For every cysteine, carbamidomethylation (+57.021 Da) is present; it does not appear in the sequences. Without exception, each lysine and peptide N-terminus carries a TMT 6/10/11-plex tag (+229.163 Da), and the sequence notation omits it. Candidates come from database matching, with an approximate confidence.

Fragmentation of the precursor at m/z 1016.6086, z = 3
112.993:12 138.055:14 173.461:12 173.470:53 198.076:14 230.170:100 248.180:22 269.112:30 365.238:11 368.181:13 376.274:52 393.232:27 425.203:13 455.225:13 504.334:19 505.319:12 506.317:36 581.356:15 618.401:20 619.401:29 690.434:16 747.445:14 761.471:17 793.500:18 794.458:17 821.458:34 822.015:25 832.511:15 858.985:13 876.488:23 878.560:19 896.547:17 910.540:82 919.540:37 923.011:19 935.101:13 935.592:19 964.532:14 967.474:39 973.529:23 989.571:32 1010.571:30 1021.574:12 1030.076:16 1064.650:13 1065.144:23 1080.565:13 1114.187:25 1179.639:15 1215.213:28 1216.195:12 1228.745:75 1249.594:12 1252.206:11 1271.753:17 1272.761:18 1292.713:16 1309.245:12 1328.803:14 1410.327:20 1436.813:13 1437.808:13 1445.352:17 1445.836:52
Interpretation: YLISDVCVLLGKPLVSAASVQK, 99%
Molecular formula: C131[13C]12H242N29[15N]3O37S; Calculated mass: 3046.8073 Da; Error: -1.1 ppm; Cleavages seen: 17 of 21; From protein: Adenylyltransferase and sulfurtransferase uba4 (uba4, G0SC54); Species: Chaetomium thermophilum; Observed mass: 3046.804 Da; Stretches of unproven order: S4-D5, P13-V15, S19-V20
Fragment annotation:
230.17: tag ion
365.24: a(1)+
376.27: y(1)+
393.23: b(1)+
504.33: y(2)+
506.32: b(2)+
619.40: b(3)+
690.43: y(4)+
761.47: y(5)+
793.50: y(11)++
821.46: b(5)+
822.02: y(12)++
832.51: y(6)+
878.56: y(13)++
910.54: b(12)++
919.54: y(7)+
935.10: y(14)++
1064.65: y(16)++
1065.14: b(15)++
1080.57: b(7)+
1114.19: y(17)++
1215.21: y(19)++
1228.75: y(10)+
1271.75: y(20)++
1292.71: b(9)+

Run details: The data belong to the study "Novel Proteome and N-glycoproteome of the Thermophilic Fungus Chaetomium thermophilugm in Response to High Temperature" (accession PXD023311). Species of origin: Thermochaetoides thermophila. Sample conditions: strain: CGMCC 3.17990; material: mycelium; medium: CCM medium; time: 3 days growth; temperature: 30, 50 and 55 °C mixed in one TMT set; fraction: 18. Digestion was done with trypsin. Instrument = Q Exactive Plus; fragmentation = HCD.